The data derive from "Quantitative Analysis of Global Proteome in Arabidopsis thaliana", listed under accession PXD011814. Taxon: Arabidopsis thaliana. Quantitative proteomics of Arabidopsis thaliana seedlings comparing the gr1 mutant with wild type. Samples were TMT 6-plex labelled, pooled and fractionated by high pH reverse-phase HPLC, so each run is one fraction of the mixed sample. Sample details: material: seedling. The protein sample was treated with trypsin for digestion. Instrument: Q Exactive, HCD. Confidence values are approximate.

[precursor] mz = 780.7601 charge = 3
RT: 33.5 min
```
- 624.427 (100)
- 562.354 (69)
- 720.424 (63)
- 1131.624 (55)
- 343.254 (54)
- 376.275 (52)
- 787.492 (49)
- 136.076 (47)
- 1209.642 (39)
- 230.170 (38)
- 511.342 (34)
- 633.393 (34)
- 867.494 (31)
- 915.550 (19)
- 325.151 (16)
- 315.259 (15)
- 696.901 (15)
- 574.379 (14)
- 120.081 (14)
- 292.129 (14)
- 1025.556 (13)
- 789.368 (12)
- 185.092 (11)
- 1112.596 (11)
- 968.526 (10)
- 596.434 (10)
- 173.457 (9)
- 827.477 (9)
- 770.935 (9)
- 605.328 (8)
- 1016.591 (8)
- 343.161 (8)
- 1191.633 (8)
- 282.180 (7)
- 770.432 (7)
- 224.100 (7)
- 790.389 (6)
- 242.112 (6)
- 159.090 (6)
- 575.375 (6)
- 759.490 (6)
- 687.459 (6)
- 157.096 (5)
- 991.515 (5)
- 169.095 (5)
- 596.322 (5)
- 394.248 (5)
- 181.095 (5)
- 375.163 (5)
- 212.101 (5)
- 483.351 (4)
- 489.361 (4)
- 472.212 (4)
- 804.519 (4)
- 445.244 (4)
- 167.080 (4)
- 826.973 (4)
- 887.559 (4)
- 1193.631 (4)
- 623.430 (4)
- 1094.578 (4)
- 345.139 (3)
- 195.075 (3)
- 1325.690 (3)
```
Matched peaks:
376.275,y1+ +K(tmt)
562.354,y2+ +W
633.393,y3+ +A
720.424,y4+ +S
867.494,y5+ +F
968.526,y6+ +T
1025.556,y7+ +G
1112.596,y8+ +S
1209.642,y9+ +P
605.328,y9++
343.254,b1+ +(tmt)-I
511.342,b3+ +PA
624.427,b4+ +L
787.492,b5+ +Y
915.550,b6+ +Q
1016.591,b7+ +T
1131.624,b8+ +D
1094.578,y8-H2O+
1191.633,y9-H2O+
596.322,y9-H2O++
315.259,a1+
483.351,a3+
596.434,a4+
759.490,a5+
887.559,a6+
157.096,PS-CO internal
167.080,PS-H2O internal
169.095,PA internal
185.092,PS internal
242.112,PSG internal
282.180,PAL internal
292.129,YQ internal
343.161,PSGT internal
345.139,QTD internal
445.244,PALY internal
120.081,immonium F
136.076,immonium Y
159.090,immonium W
230.170,intact tag
Interpretation: (tmt)-IPALYQTDPSGTFSAWK(tmt)
Estimated confidence: 0.99
Molecular formula: C104[13C]8H168N22[15N]2O30
Calculated monoisotopic mass: 2339.2567 Da
Intensity explained: 84%
Bonds covered: 15 of 16
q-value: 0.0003